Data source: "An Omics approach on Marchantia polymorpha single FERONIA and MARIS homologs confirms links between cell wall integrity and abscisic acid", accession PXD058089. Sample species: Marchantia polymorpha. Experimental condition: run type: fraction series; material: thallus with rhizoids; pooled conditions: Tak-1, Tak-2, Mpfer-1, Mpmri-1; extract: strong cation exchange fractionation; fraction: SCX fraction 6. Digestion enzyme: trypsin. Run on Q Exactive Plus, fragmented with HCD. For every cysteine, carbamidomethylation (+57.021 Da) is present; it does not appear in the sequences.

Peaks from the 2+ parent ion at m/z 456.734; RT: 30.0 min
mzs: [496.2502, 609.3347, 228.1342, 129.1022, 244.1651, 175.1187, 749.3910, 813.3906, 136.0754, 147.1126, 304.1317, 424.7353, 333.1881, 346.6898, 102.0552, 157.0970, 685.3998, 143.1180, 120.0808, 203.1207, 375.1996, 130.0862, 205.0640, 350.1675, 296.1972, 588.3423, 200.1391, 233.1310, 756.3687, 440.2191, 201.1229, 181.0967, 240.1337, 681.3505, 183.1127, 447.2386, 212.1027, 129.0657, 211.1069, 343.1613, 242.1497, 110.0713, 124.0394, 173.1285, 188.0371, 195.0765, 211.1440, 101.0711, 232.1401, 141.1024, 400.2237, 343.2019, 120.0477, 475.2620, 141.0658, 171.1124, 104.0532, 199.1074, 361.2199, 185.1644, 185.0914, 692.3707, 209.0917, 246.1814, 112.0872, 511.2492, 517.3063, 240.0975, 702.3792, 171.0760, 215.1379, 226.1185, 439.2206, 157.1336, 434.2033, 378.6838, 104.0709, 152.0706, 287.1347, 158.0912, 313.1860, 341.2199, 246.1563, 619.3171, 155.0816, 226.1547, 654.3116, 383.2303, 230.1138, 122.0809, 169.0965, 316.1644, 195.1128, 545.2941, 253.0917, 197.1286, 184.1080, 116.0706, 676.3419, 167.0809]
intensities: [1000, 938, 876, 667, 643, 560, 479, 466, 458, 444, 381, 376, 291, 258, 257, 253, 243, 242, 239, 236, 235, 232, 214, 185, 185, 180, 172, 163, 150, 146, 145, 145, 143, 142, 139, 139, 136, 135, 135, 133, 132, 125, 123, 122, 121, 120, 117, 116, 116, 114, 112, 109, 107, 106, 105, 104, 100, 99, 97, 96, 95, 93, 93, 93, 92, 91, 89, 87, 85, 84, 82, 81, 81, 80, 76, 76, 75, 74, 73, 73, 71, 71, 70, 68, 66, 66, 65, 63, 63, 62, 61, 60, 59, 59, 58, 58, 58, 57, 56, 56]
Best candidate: VGM[+15.9949]IYTGR
Estimated probability: 0.99
Theoretical neutral mass: 911.4535 Da
Cleavages seen: 7 of 7
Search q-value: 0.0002
Measured neutral mass: 911.453 Da
Residues the ladder does not order: none
Interpreted peaks:
- 496.2502: y4+
- 609.3347: y5+
- 129.1022: a2+
- 175.1187: y1+
- 749.3910: y7-CH4SO+
- 813.3906: y7+
- 136.0754: imm(Y)
- 304.1317: b3+
- 424.7353: prec-CH4SO++
- 333.1881: y3+
- 157.0970: b2+
- 756.3687: y6+
- 240.1337: b3-CH4SO+
- 232.1401: y2+
- 104.0532: imm(M)
- 692.3707: y6-CH4SO+
- 112.0872: imm(R-NH3)
- 158.0912: y1-NH3+
- 316.1644: y3-NH3+